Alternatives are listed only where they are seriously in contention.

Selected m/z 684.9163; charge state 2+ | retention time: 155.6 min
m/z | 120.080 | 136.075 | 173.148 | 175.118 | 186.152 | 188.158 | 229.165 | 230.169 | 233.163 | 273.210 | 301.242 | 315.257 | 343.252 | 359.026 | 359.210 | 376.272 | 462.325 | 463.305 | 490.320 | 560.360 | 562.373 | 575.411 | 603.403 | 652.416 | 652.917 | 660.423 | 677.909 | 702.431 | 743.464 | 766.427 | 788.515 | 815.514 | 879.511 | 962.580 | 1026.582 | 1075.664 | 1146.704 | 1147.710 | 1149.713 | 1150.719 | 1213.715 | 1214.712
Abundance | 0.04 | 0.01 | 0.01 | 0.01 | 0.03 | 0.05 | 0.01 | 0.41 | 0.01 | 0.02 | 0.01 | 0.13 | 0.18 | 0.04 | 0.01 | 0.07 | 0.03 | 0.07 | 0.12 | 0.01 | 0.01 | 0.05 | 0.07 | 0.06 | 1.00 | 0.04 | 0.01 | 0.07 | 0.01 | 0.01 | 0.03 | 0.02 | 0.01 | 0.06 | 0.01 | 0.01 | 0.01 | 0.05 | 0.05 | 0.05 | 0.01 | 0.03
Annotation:
376.272: y1
463.305: y2
562.373: y3
766.427: y5
879.511: y6
1026.582: y7
343.252: b1
490.320: b2
603.403: b3
660.423: b4
702.431: y5-CH4SO
815.514: y6-CH4SO
962.580: y7-CH4SO
743.464: b5-CH4SO
315.257: a1
462.325: a2
575.411: a3
652.917: p-CH4SO(2+)
120.080: F immonium
230.169: tag ion
Leading candidate: [TMT6plex]-LFIGM[Oxidation]VSK[TMT6plex]
Match confidence: very strong, 99%
Modifications: a TMT 6/10/11-plex tag on the N-terminus, oxidation on M5 and a TMT 6/10/11-plex tag on K8
Elemental formula: C58[13C]8H111N11[15N]2O15S
Monoisotopic mass: 1367.8252 Da
Precursor mass error: -5.3 ppm
Share of listed intensity explained: 82%
Backbone bonds with an ion: 7 of 7
Observed mass: 1367.818 Da
Order taken from the database: none

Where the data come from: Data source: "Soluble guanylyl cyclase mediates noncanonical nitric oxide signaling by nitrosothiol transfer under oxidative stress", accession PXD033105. Organisms in this study: Mus musculus and Rattus norvegicus. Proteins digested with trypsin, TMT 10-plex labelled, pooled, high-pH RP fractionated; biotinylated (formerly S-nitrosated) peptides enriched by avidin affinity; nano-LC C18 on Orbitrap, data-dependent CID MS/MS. The sample was digested using trypsin. Instrument used: Q Exactive HF.